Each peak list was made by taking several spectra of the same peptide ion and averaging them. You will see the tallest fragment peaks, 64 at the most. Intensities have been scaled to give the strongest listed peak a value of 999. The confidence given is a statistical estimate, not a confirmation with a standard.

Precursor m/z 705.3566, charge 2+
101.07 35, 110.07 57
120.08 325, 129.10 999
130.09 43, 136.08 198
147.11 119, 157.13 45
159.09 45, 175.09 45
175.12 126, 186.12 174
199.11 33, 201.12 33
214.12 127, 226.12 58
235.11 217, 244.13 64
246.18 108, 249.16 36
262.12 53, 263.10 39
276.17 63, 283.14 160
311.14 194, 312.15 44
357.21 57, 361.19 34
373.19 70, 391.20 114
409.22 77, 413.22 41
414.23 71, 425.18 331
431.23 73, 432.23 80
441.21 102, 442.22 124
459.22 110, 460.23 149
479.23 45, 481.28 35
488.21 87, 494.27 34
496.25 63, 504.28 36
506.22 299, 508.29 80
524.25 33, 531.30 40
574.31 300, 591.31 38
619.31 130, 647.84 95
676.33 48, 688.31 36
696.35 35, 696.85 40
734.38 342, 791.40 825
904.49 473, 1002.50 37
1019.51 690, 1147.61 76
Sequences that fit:
1. DFKDLGPEVSFR | secure
Modified residues: none; Monoisotopic mass: 1408.6987 Da; Explained intensity: 55%; Protein: Probable anaerobic dimethyl sulfoxide reductase chain YnfG (ynfG, P0AAJ1); Location: 26-37; Protein's organism: Escherichia coli; Stretches of unproven order: P7-E8, S10-F11
Peak identities:
101.07 35 "n/a", 110.07 57 "n/a"
120.08 325 "immonium F", 129.10 999 "n/a"
130.09 43 "n/a", 136.08 198 "n/a"
147.11 119 "n/a", 157.13 45 "n/a"
159.09 45 "n/a", 175.09 45 "n/a"
175.12 126 "y1", 186.12 174 "n/a"
199.11 33 "n/a", 201.12 33 "n/a"
214.12 127 "n/a", 226.12 58 "n/a"
235.11 217 "a2", 244.13 64 "KD internal"
246.18 108 "n/a", 249.16 36 "n/a"
262.12 53 "n/a", 263.10 39 "b2"
276.17 63 "FK internal", 283.14 160 "n/a"
311.14 194 "n/a", 312.15 44 "n/a"
357.21 57 "KDL internal", 361.19 34 "n/a"
373.19 70 "b3-H2O", 391.20 114 "b3"
409.22 77 "y3", 413.22 41 "n/a"
414.23 71 "KDLG internal", 425.18 331 "n/a"
431.23 73 "n/a", 432.23 80 "n/a"
441.21 102 "n/a", 442.22 124 "n/a"
459.22 110 "n/a", 460.23 149 "n/a"
479.23 45 "n/a", 481.28 35 "n/a"
488.21 87 "b4-H2O", 494.27 34 "n/a"
496.25 63 "n/a", 504.28 36 "FKDL internal"
506.22 299 "b4", 508.29 80 "y4"
524.25 33 "n/a", 531.30 40 "n/a"
574.31 300 "y10 2+", 591.31 38 "a5"
619.31 130 "b5", 647.84 95 "y11 2+"
676.33 48 "b6", 688.31 36 "n/a"
696.35 35 "parent-H2O 2+", 696.85 40 "parent-H2O 2+ M+1"
734.38 342 "y6", 791.40 825 "y7"
904.49 473 "y8", 1002.50 37 "n/a"
1019.51 690 "y9", 1147.61 76 "y10"

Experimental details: Material from Escherichia coli was analysed. For these spectra the fragmentation method was HCD.